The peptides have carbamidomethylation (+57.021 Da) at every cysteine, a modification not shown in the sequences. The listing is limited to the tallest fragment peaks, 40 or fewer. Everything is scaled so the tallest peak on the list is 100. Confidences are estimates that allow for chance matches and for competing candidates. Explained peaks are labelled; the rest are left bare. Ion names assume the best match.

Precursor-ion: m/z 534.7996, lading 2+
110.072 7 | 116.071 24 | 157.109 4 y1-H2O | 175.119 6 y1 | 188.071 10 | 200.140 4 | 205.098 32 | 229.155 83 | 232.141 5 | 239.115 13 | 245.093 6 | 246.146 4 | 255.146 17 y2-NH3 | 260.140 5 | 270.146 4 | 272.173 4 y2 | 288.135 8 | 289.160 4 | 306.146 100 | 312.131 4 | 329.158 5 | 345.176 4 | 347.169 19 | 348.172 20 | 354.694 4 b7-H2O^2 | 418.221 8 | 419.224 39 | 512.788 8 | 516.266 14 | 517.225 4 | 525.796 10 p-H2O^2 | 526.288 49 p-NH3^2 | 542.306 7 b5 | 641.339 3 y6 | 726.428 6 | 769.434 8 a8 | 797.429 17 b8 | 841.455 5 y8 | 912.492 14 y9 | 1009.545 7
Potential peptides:
* RATVNPSAPR, 0.99
Mass error: +1.0 ppm | Observed mass: 1067.585 Da | Order not fixed by the main ion series: T3-V4, P6-A8

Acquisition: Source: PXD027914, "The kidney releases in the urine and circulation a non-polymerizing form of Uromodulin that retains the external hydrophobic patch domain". The sample comes from Homo sapiens. Conditions of this sample: method: Orbitrap Fusion Lumos, chymotrypsin digest, EThcD. Protein digestion was performed with chymotrypsin. Fragmentation method: HCD.